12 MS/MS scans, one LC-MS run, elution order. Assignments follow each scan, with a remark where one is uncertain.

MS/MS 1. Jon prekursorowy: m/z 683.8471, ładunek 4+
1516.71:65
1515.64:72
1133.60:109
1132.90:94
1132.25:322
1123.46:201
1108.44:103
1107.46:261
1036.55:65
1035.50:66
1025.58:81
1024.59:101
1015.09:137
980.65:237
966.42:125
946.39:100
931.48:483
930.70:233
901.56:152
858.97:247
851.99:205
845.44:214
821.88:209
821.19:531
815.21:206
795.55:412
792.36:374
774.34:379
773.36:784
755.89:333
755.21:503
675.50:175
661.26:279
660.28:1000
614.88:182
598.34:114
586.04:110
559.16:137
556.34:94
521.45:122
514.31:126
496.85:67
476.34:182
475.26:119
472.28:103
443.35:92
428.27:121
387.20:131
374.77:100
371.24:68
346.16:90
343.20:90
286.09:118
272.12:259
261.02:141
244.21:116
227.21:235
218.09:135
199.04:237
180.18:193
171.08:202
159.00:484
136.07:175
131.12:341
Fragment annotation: a2 at 131.12, imm(Y) at 136.07, b2 at 159.00, y2 at 218.09, a3 at 244.21, b3 at 272.12, y3 at 346.16, y7^2 at 387.20, y4 at 475.26, y6 at 660.28, y6 isotope at 661.26, y19^3 at 755.21, y7 at 773.36, y7 isotope at 774.34, b14^2 at 792.36, y21^3 at 821.19, y22^3 at 858.97, b9 at 946.39, b17^2 at 980.65, y17^2 at 1015.09, y9 at 1035.50, y19^2 at 1132.25, y10-NH3 at 1133.60, y13 at 1515.64, y13 isotope at 1516.71
Proposed sequence: SALPTPHEIRN(+0.98)HLDDYVIGQEQAK
Reliability: 0.50
Lower-ranked matches: SALPTPHEIR(+0.98)NHLDDYVIGQEQAK (0.40)
Localization is not certain.

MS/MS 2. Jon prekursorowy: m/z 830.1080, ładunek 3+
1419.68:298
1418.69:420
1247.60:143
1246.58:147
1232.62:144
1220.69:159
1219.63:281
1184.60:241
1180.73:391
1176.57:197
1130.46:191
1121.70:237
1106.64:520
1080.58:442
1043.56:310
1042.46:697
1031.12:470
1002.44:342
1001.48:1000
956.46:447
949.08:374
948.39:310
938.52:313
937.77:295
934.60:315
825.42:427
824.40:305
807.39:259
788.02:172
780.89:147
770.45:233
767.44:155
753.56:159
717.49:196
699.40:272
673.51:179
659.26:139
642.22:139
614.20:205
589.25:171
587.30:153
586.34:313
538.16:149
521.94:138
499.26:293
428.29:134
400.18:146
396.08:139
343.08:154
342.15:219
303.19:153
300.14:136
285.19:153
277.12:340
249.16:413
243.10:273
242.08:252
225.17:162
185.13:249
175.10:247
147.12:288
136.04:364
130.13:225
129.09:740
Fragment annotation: imm(Y) at 136.04, y1 at 175.10, b4 at 428.29, y4 or b5 at 499.26, y5 at 586.34, y5 isotope at 587.30, b12^2 at 589.25, b6 at 614.20, y6 at 699.40, b14^2 at 717.49, b8 at 770.45, prec-H2O^3 at 824.40, y17^2 at 937.77, y8 or b10 at 956.46, y19^2 at 1031.12, y20^2 at 1080.58, y21^2 at 1130.46, b12 at 1176.57, y22^2 at 1180.73, y10 at 1184.60
Proposed sequence: KTVVADGVGQ(+0.98)GYKEVQEISPNLR
Reliability: 0.75
Lower-ranked matches: other (0.25)

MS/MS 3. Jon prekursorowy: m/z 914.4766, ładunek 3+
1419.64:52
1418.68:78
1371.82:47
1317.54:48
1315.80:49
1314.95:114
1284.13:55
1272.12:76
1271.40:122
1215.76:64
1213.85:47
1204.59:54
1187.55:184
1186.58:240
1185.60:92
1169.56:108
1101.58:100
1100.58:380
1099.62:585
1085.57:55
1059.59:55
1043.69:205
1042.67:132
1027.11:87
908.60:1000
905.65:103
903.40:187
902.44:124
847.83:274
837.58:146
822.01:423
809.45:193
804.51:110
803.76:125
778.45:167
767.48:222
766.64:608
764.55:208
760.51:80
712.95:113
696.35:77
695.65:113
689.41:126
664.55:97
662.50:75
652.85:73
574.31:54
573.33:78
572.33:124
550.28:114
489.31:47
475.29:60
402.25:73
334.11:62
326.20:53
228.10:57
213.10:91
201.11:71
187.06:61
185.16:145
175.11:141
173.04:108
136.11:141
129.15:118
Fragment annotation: a2 at 173.04, y1 at 175.11, b4^2 at 187.06, b2 at 201.11, y3 at 402.25, y4 at 489.31, y10^2 at 550.28, y12^2 at 662.50, y6 at 689.41, y18^3 at 695.65, y13^2 at 712.95, b14^2 at 778.45, y22^3 at 809.45, b15^2 at 822.01, y23^3 at 847.83, y8 at 903.40, prec-H2O^3 at 908.60, b19^2 at 1027.11, y18^2 at 1042.67, y10 at 1099.62, y10 isotope at 1100.58, y11-NH3 at 1169.56, y21^2 at 1185.60, y11 at 1186.58, y11 isotope at 1187.55, y22-H2O^2 at 1204.59, y22^2 at 1213.85, y23^2 at 1271.40, b24^2 at 1284.13, y24^2 at 1314.95, b12 at 1317.54, b13 at 1418.68, b13 isotope at 1419.64
Proposed sequence: ISN(+0.98)GEGVERVFQTHSPVVDSISVKR
Reliability: 0.75
Lower-ranked matches: ISNGEGVERVFQ(+0.98)THSPVVDSISVKR (0.05); other (0.20)
Localization is not certain.

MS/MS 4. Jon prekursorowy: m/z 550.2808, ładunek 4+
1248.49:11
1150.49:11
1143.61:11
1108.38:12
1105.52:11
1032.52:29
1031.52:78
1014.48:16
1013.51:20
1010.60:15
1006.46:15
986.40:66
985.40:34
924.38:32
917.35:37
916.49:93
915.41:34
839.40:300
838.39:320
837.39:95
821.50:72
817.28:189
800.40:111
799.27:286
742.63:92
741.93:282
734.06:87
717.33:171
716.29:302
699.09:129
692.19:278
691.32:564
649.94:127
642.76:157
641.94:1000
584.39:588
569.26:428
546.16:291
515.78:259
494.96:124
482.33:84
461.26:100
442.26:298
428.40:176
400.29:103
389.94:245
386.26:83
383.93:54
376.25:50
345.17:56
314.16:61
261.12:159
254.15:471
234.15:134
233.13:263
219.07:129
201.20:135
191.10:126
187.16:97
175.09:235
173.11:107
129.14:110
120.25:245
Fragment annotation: y3^2 at 173.11, y1 at 175.09, b2 at 254.15, y3 at 345.17, y10^3 at 389.94, y11^3 at 428.40, y4 at 442.26, y12^3 at 461.26, b4 at 482.33, y13^3 at 494.96, y9^2 at 515.78, b5 at 569.26, y10^2 at 584.39, y11^2 at 641.94, y12^2 at 691.32, b6 at 716.29, b6 isotope at 717.33, y13^2 at 741.93, b7-H2O at 799.27, b7-H2O isotope at 800.40, b7 at 817.28, b8 at 916.49, b8 isotope at 917.35, b9 at 1031.52, b9 isotope at 1032.52
Proposed sequence: (+43.01)-PLLDSFTVDHTRMEAPAVR
Reliability: 0.85
Lower-ranked matches: other (0.15)

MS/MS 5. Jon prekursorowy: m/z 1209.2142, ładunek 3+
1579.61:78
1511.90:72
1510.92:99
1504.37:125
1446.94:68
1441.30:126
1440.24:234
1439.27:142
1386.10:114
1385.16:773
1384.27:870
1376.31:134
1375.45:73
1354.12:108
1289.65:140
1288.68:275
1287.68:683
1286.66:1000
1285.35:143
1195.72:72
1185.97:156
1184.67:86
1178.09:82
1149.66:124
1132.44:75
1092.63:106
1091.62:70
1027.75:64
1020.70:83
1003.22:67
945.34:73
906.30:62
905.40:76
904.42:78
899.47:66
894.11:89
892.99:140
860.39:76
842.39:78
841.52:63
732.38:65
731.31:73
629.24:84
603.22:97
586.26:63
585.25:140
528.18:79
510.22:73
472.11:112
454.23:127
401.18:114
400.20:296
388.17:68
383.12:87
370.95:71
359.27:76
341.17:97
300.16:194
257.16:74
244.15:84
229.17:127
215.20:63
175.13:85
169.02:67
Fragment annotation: y1 at 175.13, b2 at 229.17, b3 at 300.16, y3-NH3 at 383.12, y3 at 400.20, y3 isotope at 401.18, b5-H2O at 454.23, b5 at 472.11, y4-H2O at 510.22, y4 at 528.18, b6-H2O at 585.25, b6-H2O isotope at 586.26, b6 at 603.22, y5 at 629.24, b7 at 731.31, b8-NH3 at 842.39, y8 at 1020.70, y18^2 at 1149.66, y10 at 1285.35, y23^2 at 1384.27, y24-H2O^2 at 1439.27
Proposed sequence: LDAATMQQPVSDADLQSYYDQHQDQ(+0.98)FTQPQR
Reliability: 0.65
Lower-ranked matches: LDAATMQQPVSDADLQSYYDQHQDQFTQPQR picked at isotope +1 (0.10); LDAATMQQPVSDADLQSYYDQHQ(+0.98)DQFTQPQR (0.05); LDAATMQQPVSDADIQSYYDQHQ(+0.98)DQFTQPQR (0.05)

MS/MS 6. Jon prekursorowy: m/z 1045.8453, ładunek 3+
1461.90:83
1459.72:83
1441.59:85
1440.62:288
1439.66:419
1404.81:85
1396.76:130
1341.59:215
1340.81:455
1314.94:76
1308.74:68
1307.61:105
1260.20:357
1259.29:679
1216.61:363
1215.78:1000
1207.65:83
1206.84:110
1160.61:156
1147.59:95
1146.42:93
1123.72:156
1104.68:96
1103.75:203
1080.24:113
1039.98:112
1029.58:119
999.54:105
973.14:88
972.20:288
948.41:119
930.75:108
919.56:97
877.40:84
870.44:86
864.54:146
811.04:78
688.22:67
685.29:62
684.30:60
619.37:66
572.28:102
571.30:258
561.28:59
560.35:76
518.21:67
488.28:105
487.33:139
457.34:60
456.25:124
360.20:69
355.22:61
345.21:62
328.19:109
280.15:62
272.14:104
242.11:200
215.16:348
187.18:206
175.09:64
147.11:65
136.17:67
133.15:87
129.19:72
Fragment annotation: imm(Y) at 136.17, y1 at 175.09, a2 at 187.18, b2 at 215.16, b3 at 328.19, y6^2 at 345.21, b4 at 456.25, y5 at 560.35, b5 at 619.37, b6-H2O at 688.22, y22^3 at 811.04, y15^2 at 864.54, y8 at 877.40, y16-H2O^2 at 919.56, y9 at 948.41, y17^2 at 972.20, y18^2 or y10-H2O at 1029.58, prec-H2O^3 at 1039.98, y19^2 at 1080.24, y20^2 at 1123.72, y11 at 1160.61, y22^2 at 1215.78, y23^2 at 1259.29, y12 at 1307.61, y12 isotope at 1308.74, y24^2 at 1340.81, y25^2 at 1404.81
Proposed sequence: TLLQYSPSSTN(+0.98)SQPWHFIVASTEEGKAR
Reliability: 0.70
Lower-ranked matches: TLLQYSPSSTNSQ(+0.98)PWHFIVASTEEGKAR (0.15); other (0.15)
Localization is not certain.

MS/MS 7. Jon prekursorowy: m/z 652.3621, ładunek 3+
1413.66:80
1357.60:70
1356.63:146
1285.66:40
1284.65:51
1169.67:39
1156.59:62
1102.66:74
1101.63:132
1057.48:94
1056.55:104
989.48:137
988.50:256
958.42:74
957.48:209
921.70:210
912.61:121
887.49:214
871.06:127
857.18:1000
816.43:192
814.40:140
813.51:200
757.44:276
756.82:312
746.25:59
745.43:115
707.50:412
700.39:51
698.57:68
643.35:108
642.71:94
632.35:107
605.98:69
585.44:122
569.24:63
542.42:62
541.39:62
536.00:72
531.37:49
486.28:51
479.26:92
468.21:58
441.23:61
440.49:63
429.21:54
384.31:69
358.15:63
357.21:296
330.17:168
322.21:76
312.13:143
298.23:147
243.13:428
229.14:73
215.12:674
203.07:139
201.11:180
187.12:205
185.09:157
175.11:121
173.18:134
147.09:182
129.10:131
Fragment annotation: y1-H2O at 129.10, y1 at 147.09, a2 at 215.12, b2 at 243.13, b3-H2O at 312.13, b3 at 330.17, y3 at 357.21, y3 isotope at 358.15, y11^3 at 429.21, b8-H2O^2 at 441.23, y4-H2O at 468.21, y8^2 at 479.26, y4 at 486.28, b5 at 542.42, y10^2 at 585.44, y11^2 at 642.71, y12-H2O^2 at 698.57, y12^2 at 707.50, y13^2 at 756.82, y14^2 at 813.51, y15^2 at 857.18, y16-H2O^2 at 912.61, y16^2 at 921.70, y8 at 957.48, y8 isotope at 958.42, y9 at 1056.55, y10 at 1169.67, y11 at 1284.65, y11 isotope at 1285.66, b12 at 1356.63, b12 isotope at 1357.60, y12 at 1413.66
Proposed sequence: LESLVEDLVN(+0.98)RSIEPLK
Reliability: 0.95
Lower-ranked matches: none

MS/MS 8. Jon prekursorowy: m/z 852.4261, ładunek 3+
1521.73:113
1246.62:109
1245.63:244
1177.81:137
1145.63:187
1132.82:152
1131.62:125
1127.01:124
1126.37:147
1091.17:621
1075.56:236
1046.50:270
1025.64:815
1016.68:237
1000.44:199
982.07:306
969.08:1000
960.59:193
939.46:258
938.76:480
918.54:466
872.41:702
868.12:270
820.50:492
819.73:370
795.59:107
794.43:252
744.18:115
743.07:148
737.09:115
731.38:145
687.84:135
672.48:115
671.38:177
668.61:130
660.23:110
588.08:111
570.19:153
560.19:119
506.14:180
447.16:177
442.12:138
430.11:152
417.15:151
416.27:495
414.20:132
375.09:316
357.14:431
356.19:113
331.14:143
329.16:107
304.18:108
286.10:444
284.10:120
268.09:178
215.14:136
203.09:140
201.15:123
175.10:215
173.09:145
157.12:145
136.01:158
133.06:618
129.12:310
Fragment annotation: y1-H2O at 129.12, a2 at 175.10, b2 at 203.09, b3-H2O or y2-NH3 at 286.10, b3 at 304.18, b4-H2O at 357.14, b4 at 375.09, y3 at 416.27, y3 isotope at 417.15, b5 at 506.14, y13^2 at 794.43, y14^2 at 868.12, y7 at 872.41, y15^2 at 918.54, y16^2 at 969.08, y8 at 1000.44, y17-H2O^2 at 1016.68, y17^2 at 1025.64, y18^2 at 1091.17, b20^2 or y19^2 at 1127.01, y9 at 1131.62, y10 at 1245.63, y10 isotope at 1246.62
Proposed sequence: N(+0.98)STAMLTTFNEVNMKPIMDLRK
Reliability: 0.98
Lower-ranked matches: none

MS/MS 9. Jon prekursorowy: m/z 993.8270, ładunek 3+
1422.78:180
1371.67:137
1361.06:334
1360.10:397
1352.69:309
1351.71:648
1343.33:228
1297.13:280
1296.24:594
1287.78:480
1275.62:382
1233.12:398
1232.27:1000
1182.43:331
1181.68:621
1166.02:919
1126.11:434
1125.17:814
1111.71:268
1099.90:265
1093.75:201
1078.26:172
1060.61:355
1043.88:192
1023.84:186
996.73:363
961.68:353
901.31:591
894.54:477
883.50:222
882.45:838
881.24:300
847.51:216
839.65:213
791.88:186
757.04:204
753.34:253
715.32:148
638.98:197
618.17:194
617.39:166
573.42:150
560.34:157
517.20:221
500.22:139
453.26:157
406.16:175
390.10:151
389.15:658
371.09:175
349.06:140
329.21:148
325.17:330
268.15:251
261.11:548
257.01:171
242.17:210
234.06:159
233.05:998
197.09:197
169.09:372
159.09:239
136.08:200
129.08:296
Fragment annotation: a2 at 233.05, b2 at 261.11, b3-H2O at 371.09, b3 at 389.15, b3 isotope at 390.10, b4-NH3 at 500.22, b4 at 517.20, b5 at 618.17, y6 at 753.34, y7 at 881.24, y17^2 at 996.73, y18^2 at 1060.61, y9 at 1111.71, y19^2 at 1125.17, y20^2 at 1181.68, y21^2 at 1232.27, y22^2 at 1296.24, b23^2 at 1343.33, y23^2 at 1360.10
Proposed sequence: M(+15.99)LQQTIEQALLEQGRITEKTN(+0.98)QNFE
Reliability: 0.45
Lower-ranked matches: M(+15.99)LQQTIEQALLEQGRITEKTNQN(+0.98)FE (0.30); M(+15.99)LQQTIEQALLEQGRITEKTNQ(+0.98)NFE (0.25)
Localization is not certain.

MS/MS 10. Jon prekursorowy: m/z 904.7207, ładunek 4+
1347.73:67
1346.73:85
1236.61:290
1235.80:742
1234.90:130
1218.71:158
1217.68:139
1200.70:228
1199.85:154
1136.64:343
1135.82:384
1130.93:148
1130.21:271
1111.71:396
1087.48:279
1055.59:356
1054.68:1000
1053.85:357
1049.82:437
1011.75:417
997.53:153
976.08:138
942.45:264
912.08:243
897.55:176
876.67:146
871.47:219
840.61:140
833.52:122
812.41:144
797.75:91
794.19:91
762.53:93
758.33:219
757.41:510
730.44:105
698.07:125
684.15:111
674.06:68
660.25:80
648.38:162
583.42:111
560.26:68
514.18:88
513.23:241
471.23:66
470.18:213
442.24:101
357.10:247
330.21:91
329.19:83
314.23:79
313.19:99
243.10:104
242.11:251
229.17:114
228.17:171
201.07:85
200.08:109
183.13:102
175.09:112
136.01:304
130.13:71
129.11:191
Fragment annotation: b2 at 129.11, imm(Y) at 136.01, y1 at 175.09, a3 at 200.08, b3 at 228.17, b4 at 357.10, a5 at 442.24, b5 at 470.18, b5 isotope at 471.23, y5 at 513.23, y5 isotope at 514.18, b6 at 583.42, b12^2 at 648.38, y6 at 660.25, b13^2 at 698.07, b7 or y13^2 at 730.44, y7 at 757.41, y7 isotope at 758.33, b14^2 at 762.53, b16^2 at 833.52, y8 at 871.47, y15^2 at 876.67, b17^2 or b9-H2O at 897.55, y16^2 at 912.08, y9 at 942.45, y17^2 at 976.08, b19^2 at 997.53, y18^2 at 1011.75, y28^3 at 1049.82, y29^3 at 1087.48, y20^2 at 1111.71, y30^3 at 1130.21, y11 at 1217.68, y22^2 at 1218.71
Proposed sequence: GAVEIIFKGHQDVEAAQAEYVE(+14.02)KFANPFPAAVR
Reliability: 0.45
Lower-ranked matches: GAVEIIFKGHQDVEAAQAE(+14.02)YVEKFANPFPAAVR (0.25); other (0.30)
Localization is not certain.

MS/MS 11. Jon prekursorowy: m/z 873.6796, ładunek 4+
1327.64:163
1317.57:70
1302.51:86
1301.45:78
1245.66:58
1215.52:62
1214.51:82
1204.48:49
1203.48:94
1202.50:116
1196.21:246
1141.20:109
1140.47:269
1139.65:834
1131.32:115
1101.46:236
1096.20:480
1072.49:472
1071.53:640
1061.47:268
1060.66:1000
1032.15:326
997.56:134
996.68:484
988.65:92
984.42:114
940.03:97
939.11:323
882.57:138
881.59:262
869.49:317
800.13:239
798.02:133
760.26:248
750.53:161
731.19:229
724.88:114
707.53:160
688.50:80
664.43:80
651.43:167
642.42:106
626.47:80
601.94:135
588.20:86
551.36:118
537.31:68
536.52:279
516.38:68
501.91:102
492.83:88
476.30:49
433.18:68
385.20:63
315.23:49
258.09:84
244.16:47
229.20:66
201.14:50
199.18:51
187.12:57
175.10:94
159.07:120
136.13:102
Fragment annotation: imm(Y) at 136.13, imm(W) at 159.07, y1 at 175.10, b2-H2O at 199.18, y2-NH3 at 229.20, b3-H2O at 385.20, y4 at 476.30, y8^2 or b8-H2O^2 at 492.83, b8^2 at 501.91, b9^2 at 551.36, y5-NH3 at 588.20, y15^3 at 626.47, b11^2 at 651.43, y17^3 at 688.50, y18^3 at 707.53, y19^3 at 731.19, y12^2 at 750.53, y20^3 at 760.26, y21^3 at 798.02, y13^2 or b15-NH3^2 at 800.13, prec-H2O^4 at 869.49, y14^2 at 881.59, y15^2 at 939.11, y8 at 984.42, y16^2 at 996.68, y17^2 at 1032.15, y18^2 at 1060.66, y19^2 at 1096.20, b9 at 1101.46, y9 or y20-NH3^2 at 1131.32, y20^2 at 1139.65, y21^2 at 1196.21, b10 at 1214.51, b10 isotope at 1215.52
Proposed sequence: ESWQDKVEVLSAGADDYVTK(+42.01)PFHIEEVMAR
Reliability: 0.85
Lower-ranked matches: other (0.15)

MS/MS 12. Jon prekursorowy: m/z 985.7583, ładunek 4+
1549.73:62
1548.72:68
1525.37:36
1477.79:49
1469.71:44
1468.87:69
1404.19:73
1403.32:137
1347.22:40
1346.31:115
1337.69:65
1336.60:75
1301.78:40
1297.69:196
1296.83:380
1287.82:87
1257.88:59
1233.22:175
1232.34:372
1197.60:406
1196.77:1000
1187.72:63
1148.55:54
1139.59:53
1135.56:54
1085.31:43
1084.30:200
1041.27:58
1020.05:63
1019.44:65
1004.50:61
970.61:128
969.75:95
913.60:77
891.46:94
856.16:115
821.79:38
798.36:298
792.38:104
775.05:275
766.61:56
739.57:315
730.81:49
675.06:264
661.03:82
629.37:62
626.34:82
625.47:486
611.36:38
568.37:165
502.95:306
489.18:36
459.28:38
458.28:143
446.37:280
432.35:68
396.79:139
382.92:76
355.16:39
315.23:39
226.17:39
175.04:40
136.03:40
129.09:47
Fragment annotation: imm(Y) at 136.03, y1 at 175.04, b5^2 at 315.23, b6^2 at 396.79, b7^2 at 446.37, y4 at 458.28, y4 isotope at 459.28, b8^2 at 502.95, b9^2 at 568.37, b5-H2O at 611.36, b10^2 at 625.47, b5 at 629.37, b11^2 at 675.06, b12^2 at 739.57, b13^2 at 775.05, b6 at 792.38, y20^3 at 798.36, y21^3 at 821.79, y14^2 at 856.16, b7 at 891.46, y15^2 at 913.60, y16^2 at 969.75, b8 at 1004.50, y17^2 at 1019.44, y18^2 at 1084.30, b9 at 1135.56, y20-H2O^2 at 1187.72, y20^2 at 1196.77, y21^2 at 1232.34, y22-H2O^2 at 1287.82, y22^2 at 1296.83, y23^2 at 1346.31, y24^2 at 1403.32, b12 at 1477.79, y26^2 at 1525.37, b13 at 1548.72, b13 isotope at 1549.73
Proposed sequence: LHK(+42.01)AHYVLMNVEAPQEVIDELETTFRFNDAVIR
Reliability: 0.75
Lower-ranked matches: (+42.01)-LHKAHYVLMNVEAPQEVIDELETTFRFNDAVIR (0.05); other (0.20)
Localization is not certain.

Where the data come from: Proteins were cut into peptides with trypsin. Instrument and fragmentation method: Orbitrap Fusion, HCD. MS2 resolution: low (0.5 m/z tolerance).